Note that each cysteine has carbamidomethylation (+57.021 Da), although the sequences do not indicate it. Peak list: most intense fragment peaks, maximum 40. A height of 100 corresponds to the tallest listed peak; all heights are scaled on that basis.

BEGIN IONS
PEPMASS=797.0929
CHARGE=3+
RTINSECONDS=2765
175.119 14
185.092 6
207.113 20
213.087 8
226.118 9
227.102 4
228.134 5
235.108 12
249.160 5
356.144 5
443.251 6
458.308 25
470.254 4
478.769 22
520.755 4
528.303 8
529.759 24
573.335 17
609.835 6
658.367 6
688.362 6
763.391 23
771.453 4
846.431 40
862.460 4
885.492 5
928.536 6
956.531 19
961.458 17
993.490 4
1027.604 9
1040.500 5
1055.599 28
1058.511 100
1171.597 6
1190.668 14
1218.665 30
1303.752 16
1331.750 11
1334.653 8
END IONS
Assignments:
y1	175.119
y4	458.308
y5	573.335
y6	688.362
y8	846.431
y9	961.458
y10	1058.511
y10(2+)	529.759
y11	1171.597
y12	1334.653
b5	658.367
b6	771.453
b7	885.492
b7(2+)	443.251
b8	956.531
b8(2+)	478.769
b9	1055.599
b9(2+)	528.303
b10	1218.665
b10(2+)	609.835
b11	1331.750
y10-H2O	1040.500
y10-H2O(2+)	520.755
b8-NH3(2+)	470.254
b18-NH3(2+)	993.490
a8	928.536
a9	1027.604
a10	1190.668
a11	1303.752
int(PD-CO)	185.092
int(PD)	213.087
int(PQ)	226.118
int(LN)	228.134
Ranking:
- YRLPQLNAVYIPDGTDDALVR [almost certain]
Bond coverage: 13 of 20
Organism: Aliivibrio salmonicida
Measured neutral mass: 2388.257 Da
Order taken from the database: Y1-Q5, G14-T15, A18-V20

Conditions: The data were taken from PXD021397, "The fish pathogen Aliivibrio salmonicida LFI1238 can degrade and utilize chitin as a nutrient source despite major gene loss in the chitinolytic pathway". Sampled organism(s): Aliivibrio salmonicida LFI1238. The sample: strain: LFI1238; medium: minimal medium with 1% beta-chitin as sole carbon source; time: mid-exponential phase. Proteins were digested with trypsin. How were the spectra acquired? On Q Exactive, using HCD.